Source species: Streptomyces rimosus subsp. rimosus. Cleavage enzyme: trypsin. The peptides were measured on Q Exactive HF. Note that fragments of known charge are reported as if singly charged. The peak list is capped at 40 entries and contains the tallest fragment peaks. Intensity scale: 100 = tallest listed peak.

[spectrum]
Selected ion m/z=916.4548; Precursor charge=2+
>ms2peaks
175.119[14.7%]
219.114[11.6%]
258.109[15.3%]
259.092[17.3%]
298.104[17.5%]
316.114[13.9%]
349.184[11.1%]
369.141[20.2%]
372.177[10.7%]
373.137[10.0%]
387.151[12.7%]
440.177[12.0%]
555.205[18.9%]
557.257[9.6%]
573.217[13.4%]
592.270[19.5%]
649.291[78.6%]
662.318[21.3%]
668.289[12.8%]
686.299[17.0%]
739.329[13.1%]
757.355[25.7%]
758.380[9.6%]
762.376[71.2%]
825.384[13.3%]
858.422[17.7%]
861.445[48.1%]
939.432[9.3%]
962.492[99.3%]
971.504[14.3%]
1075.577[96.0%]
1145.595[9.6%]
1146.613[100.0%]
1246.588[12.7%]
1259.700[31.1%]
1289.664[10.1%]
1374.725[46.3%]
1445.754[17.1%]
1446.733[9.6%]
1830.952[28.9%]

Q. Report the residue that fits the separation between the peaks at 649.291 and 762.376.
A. The gap amounts to 113.085; the matching residue is leucine or isoleucine (L/I) at residue mass 113.084.

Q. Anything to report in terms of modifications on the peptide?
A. No modifications to list.

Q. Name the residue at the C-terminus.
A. Arginine, symbol R.

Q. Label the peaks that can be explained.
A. 175.119 [y1 +R] | 349.184 [y3 +SS] | 592.270 [y6 +GGE] | 649.291 [y7 +G] | 762.376 [y8 +L] | 861.445 [y9 +V] | 962.492 [y10 +T] | 1075.577 [y11 +L] | 1146.613 [y12 +A] | 1259.700 [y13 +L] | 1374.725 [y14 +D] | 1445.754 [y15 +A] | 316.114 [b3 +EAD] | 387.151 [b4 +A] | 573.217 [b6 +AD] | 686.299 [b7 +L] | 298.104 [b3-H2O] | 369.141 [b4-H2O] | 440.177 [b5-H2O] | 555.205 [b6-H2O] | 668.289 [b7-H2O] | 739.329 [b8-H2O] | 258.109 [int(ADA)] | 373.137 [int(DAAD)]

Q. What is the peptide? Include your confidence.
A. EADAADLALTVLGGGESSR
Confidence in the match: 99%

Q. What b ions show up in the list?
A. b3, b4, b6 and b7.